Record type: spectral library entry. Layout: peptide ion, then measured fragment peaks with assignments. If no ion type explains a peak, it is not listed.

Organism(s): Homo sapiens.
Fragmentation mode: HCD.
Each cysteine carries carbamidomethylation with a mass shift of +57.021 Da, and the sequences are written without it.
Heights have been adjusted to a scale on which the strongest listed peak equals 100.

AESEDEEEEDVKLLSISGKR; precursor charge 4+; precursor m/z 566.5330
102.06	68 (immonium E)
173.09	100 (a2)
173.13	13 (internal LS-CO)
175.12	32 (y1)
189.09	54 (internal ES-CO)
199.07	21 (internal ES-H2O)
201.09	56 (b2)
201.12	12 (internal LS)
217.08	61 (internal ES)
227.07	14 (internal ED-H2O)
241.08	17 (internal EE-H2O)
245.08	36 (internal ED)
259.09	14 (internal EE)
332.11	13 (internal SED)
356.11	17 (internal EDE-H2O)
360.23	14 (y3)
374.12	20 (internal EDE)
447.27	43 (y4)
501.33	10 (y9(2+))
560.35	17 (y5)
647.38	62 (y6)
672.89	9 (y12(2+))
737.42	17 (y13(2+))
760.47	46 (y7)
801.94	13 (y14(2+))
873.55	44 (y8)
923.97	21 (y16(2+))
1001.65	24 (y9)
1100.72	9 (y10)
How sure: almost certain

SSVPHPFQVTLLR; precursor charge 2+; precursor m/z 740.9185
110.07	9 (immonium H)
175.07	2 (b2)
175.12	5 (y1)
207.13	14 (internal PH-CO)
235.12	48 (internal PH)
256.13	6 (b3-H2O)
373.19	3 (internal PFQ)
480.26	2 (a5)
487.30	2 (y8(2+))
490.24	2 (b5-H2O)
502.34	3 (y4)
508.25	3 (b5)
546.82	6 (y9-H2O(2+))
555.83	2 (y9(2+))
601.41	3 (y5)
604.35	7 (y10(2+))
686.39	1 (internal PFQVTL)
729.47	5 (y6)
876.53	5 (y7)
955.57	2 (y8-H2O)
956.57	2 (y8-NH3)
973.59	100 (y8)
1110.65	8 (y9)
1207.70	16 (y10)
How sure: almost certain

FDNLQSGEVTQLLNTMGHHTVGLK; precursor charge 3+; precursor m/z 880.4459
200.14	28 (internal NL-CO)
228.13	17 (internal NL)
230.08	15 (internal DN)
235.11	19 (a2)
263.10	48 (b2)
317.22	29 (y3)
377.15	100 (b3)
416.29	13 (y4)
462.24	30 (a4)
490.23	29 (b4)
517.33	16 (y5)
601.26	13 (b5-NH3)
825.44	30 (y15(2+))
848.47	32 (y8)
874.98	16 (y16(2+))
939.49	12 (y17(2+))
968.01	37 (y18(2+))
979.51	24 (y9)
1002.52	19 (y19-H2O(2+))
1011.53	80 (y19(2+))
1066.55	28 (y20-H2O(2+))
1067.05	63 (y20-NH3(2+))
1075.56	37 (y20(2+))
1080.56	28 (y10)
1132.10	15 (y21(2+))
1194.61	63 (y11)
1307.69	53 (y12)
1420.78	28 (y13)
1548.83	12 (y14)
1649.89	20 (y15)
How sure: almost certain

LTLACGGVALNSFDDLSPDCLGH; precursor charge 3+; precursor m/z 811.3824
120.08	58 (immonium F)
156.08	16 (y1)
185.13	17 (internal LA)
197.13	10 (b2-H2O)
213.10	12 (y2)
215.14	12 (b2)
310.21	16 (b3-H2O)
349.65	20 (y6(2+))
399.26	10 (b4)
486.21	16 (y4)
698.29	100 (y6)
754.39	13 (b8-H2O)
772.40	17 (b8)
785.32	74 (y7)
825.43	16 (b9-H2O)
843.44	20 (b9)
956.52	11 (b10)
1013.43	14 (y9)
1128.46	28 (y10)
1534.71	9 (b15)
How sure: almost certain

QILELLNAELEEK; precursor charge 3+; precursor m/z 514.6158
129.10	19 (y1-H2O)
147.11	20 (y1)
224.14	13 (b2-H2O)
242.15	26 (b2)
243.13	72 (internal LE)
258.14	55 (y2-H2O)
276.15	51 (y2)
338.20	19 (b3-NH3)
356.22	26 (internal ILE)
387.19	56 (y3-H2O)
466.26	61 (b4-H2O)
467.25	19 (b4-NH3)
484.27	60 (b4)
518.28	100 (y4)
579.35	63 (b5-H2O)
597.36	41 (b5)
629.31	16 (y5-H2O)
647.32	43 (y5)
718.36	60 (y6)
832.40	46 (y7)
How sure: almost certain